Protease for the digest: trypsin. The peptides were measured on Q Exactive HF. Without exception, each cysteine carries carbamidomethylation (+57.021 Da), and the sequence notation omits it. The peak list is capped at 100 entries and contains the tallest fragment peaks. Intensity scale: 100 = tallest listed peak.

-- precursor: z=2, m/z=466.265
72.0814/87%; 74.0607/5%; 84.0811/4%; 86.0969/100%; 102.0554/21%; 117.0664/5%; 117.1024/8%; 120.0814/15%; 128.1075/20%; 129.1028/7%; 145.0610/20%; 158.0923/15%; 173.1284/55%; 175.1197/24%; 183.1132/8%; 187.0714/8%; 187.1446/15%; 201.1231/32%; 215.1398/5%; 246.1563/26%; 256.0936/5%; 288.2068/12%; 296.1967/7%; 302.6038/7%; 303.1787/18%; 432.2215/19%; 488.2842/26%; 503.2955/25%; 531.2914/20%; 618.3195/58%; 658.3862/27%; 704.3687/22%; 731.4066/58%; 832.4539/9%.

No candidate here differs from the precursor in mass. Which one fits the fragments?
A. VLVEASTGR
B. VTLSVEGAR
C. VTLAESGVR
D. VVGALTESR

Option: B; peptide: VTLSVEGAR.

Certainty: 0.99
Matched peaks:
mz,ion
72.08,immonium V
74.06,immonium T
86.10,immonium L/I
102.06,immonium E
158.09,y1-NH3+
173.13,a2+
175.12,y1+
183.11,b2-H2O+
187.07,EG internal
187.14,TL-CO internal
201.12,b2+
215.14,TL internal
246.16,y2+
296.20,b3-H2O+
303.18,y3+
432.22,y4+
531.29,y5+
618.32,y6+
731.41,y7+
832.45,y8+